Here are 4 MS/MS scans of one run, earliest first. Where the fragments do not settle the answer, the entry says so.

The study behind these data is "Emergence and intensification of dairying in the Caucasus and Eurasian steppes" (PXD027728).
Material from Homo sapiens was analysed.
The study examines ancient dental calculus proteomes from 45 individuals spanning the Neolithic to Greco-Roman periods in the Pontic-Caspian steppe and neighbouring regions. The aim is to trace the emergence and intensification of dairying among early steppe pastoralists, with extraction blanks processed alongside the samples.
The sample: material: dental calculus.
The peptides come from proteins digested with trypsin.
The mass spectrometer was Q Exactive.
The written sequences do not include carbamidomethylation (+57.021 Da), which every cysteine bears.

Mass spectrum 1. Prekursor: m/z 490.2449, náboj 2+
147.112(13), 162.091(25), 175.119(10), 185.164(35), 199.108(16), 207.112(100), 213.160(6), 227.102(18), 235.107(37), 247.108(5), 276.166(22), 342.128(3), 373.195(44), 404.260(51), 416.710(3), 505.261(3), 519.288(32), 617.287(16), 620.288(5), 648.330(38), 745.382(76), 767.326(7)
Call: FSPEN(deam)TRK
ID confidence: 99%
Annotation: y1 = 147.11, internal-PE-CO = 199.11, a2 = 207.11, internal-PE = 227.10, b2 = 235.11, internal-PEN(deam) = 342.13, y6^2 = 373.20, y3 = 404.26, y7^2 = 416.71, y4 = 519.29, y5 = 648.33, y6 = 745.38

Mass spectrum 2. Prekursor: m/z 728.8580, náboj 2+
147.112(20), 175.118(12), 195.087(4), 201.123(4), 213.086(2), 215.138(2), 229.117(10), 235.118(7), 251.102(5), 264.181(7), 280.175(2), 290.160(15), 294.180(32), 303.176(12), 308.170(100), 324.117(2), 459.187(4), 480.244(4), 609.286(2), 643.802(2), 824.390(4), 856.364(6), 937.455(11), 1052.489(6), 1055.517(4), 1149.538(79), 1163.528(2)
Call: LGHPDTLNQ(deam)GEFK
ID confidence: 95%
Annotation: y1 = 147.11, internal-GH = 195.09, internal-PD = 213.09, internal-TL = 215.14, internal-HP = 235.12, a3 = 280.18, b3-H2O = 290.16, y2 = 294.18, b3 = 308.17, y4 = 480.24, y5 = 609.29, y11^2 = 643.80, y8 = 937.46, y9 = 1052.49, y10 = 1149.54, b11 = 1163.53

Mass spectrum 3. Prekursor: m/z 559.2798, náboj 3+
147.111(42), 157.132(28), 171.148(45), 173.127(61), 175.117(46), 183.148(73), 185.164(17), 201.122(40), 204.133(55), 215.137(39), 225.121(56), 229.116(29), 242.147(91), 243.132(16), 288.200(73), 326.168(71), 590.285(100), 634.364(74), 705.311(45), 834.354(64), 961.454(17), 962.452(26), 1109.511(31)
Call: LQPLDFKEN(deam)AEQSR
ID confidence: 98%
Annotation: y1 = 175.12, internal-LD-CO = 201.12, b2-NH3 = 225.12, internal-LD = 229.12, b2 = 242.15, internal-PLD = 326.17, y5 = 590.29, y6 = 705.31, y7 = 834.35, y8 = 962.45, y9 = 1109.51

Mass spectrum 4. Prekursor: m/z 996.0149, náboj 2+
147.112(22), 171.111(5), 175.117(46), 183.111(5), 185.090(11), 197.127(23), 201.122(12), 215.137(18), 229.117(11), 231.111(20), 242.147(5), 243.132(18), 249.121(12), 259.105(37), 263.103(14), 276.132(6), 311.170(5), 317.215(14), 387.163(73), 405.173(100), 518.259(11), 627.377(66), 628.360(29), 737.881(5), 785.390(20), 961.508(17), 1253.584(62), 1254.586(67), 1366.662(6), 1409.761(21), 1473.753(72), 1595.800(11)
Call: EFQLPSSQISM(ox)VPN(deam)VGLK
ID confidence: 45%
Other possibilities: EFQLPSSQ(deam)ISM(ox)VPNVGLK (confidence 20%); none of these (confidence 35%)
Annotation for the leading candidate: y1 = 147.11, internal-GL = 171.11, internal-IS-H2O = 183.11, internal-PS = 185.09, internal-VP = 197.13, internal-IS = 201.12, internal-QL = 242.15, a2 = 249.12, b2-H2O = 259.11, internal-FQ = 276.13, y3 = 317.22, b3-H2O = 387.16, b3 = 405.17, b4 = 518.26, y6 = 628.36, y9 = 961.51, y14-CH4SO = 1409.76, y14 = 1473.75